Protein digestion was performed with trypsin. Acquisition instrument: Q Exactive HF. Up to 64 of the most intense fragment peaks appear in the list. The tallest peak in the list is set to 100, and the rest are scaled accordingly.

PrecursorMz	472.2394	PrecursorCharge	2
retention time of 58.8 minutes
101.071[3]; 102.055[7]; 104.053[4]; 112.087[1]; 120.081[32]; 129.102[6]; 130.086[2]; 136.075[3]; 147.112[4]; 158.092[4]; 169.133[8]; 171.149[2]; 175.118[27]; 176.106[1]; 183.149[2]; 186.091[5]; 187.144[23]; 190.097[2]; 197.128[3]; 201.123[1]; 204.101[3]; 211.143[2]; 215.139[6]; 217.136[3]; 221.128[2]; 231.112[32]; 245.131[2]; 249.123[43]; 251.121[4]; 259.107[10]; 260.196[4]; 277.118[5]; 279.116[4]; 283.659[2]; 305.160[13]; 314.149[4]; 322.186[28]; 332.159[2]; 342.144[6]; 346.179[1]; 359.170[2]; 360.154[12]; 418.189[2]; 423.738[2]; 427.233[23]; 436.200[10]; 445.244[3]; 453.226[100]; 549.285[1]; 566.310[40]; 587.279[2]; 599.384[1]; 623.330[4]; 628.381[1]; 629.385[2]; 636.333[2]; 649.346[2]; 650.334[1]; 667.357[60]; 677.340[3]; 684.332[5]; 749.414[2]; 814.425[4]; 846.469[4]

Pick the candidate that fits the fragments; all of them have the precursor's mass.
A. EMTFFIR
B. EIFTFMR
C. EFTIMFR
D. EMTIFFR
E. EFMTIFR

Choice C, EFTIMFR.

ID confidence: firm
Matched peaks: 453.226 is y3, 667.357 is y5, 249.123 is a2, 566.310 is y4, 120.081 is immonium F, 322.186 is y2, 175.118 is y1, 187.144 is TI-CO internal, 305.160 is y2-NH3, 360.154 is b3-H2O, 436.200 is y3-NH3, 259.107 is b2-H2O, 102.055 is a1, 215.139 is TI internal, 277.118 is b2, 158.092 is y1-NH3, 279.116 is MF internal, 104.053 is immonium M, 251.121 is MF-CO internal, 814.425 is y6, 217.136 is IM-CO internal, 197.128 is TI-H2O internal, 649.346 is y5-H2O, 245.131 is IM internal, 283.659 is y4++, 650.334 is y5-NH3, 549.285 is y4-NH3, 346.179 is TIM internal, 112.087 is immonium R-NH3